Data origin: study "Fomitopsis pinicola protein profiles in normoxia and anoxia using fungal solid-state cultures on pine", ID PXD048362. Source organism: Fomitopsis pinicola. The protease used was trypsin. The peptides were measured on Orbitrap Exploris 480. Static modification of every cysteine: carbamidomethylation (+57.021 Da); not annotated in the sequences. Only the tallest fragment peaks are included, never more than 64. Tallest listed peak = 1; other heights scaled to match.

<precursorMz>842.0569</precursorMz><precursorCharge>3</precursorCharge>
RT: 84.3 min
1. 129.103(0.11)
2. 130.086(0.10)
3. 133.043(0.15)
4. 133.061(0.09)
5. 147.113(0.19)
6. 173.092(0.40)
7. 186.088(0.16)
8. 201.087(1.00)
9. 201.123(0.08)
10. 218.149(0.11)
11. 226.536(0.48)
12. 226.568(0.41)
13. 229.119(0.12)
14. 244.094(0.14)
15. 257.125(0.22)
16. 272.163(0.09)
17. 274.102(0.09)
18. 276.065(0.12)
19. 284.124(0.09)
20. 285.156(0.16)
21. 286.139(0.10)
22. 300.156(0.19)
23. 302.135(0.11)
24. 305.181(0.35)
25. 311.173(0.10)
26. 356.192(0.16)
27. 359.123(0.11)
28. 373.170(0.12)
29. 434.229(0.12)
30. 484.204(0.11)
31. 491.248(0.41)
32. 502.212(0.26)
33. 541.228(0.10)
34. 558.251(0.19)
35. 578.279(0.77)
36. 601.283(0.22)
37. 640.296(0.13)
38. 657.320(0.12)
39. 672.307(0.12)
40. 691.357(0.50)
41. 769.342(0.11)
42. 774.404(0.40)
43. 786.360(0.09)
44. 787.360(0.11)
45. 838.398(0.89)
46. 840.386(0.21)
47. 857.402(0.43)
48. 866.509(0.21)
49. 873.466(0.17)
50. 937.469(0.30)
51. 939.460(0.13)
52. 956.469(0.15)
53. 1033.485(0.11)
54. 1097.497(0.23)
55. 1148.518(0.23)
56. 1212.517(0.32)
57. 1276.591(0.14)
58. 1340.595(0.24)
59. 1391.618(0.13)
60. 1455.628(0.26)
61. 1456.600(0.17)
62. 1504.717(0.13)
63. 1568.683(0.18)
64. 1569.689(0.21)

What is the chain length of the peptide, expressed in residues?
25 residues.

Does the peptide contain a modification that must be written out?
Yes (oxidation on M18).

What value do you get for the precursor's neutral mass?
2523.149 Da, where the mass equals 3 times (m/z − 1.00728).

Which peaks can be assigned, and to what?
{"y1 +K": 147.113, "y2 +A": 218.149, "y3 +S": 305.181, "y4 +E": 434.229, "y5 +G": 491.248, "y6 +S": 578.279, "y7 +L": 691.357, "y8 +M[Oxidation]": 838.398, "y9 +V": 937.469, "y10 +C": 1097.497, "y11 +D": 1212.517, "y13 +GA": 1340.595, "y14 +D": 1455.628, "y15 +L": 1568.683, "b2 +AE": 201.087, "b3 +V": 300.156, "b5 +SD": 502.212, "b6 +V": 601.283, "b7 +A": 672.307, "b8 +N": 786.360, "b9 +A": 857.402, "b10 +V": 956.469, "y1-H2O": 129.103, "y1-NH3": 130.086, "y2-NH3": 201.123, "y8-CH4SO": 774.404, "y9-CH4SO": 873.466, "y11-CH4SO": 1148.518, "y13-CH4SO": 1276.591, "y14-CH4SO": 1391.618, "b5-H2O": 484.204, "b8-NH3": 769.342, "b9-NH3": 840.386, "b10-NH3": 939.460, "b16-H2O": 1569.689, "a2": 173.092, "a3": 272.163, "internal-AN": 186.088, "internal-EV": 229.119, "internal-DGA": 244.094, "internal-ANA": 257.125, "internal-SGE": 274.102, "internal-DC": 276.065, "internal-VSD-H2O": 284.124, "internal-VAN": 285.156, "internal-DVA": 286.139, "internal-VSD": 302.135, "internal-VANA": 356.192, "internal-DGAD": 359.123, "internal-SDVA": 373.170, "imm. C(cam)": 133.043}

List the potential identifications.
AEVSDVANAVLDGADCVM[Oxidation]LSGESAK, probability 0.99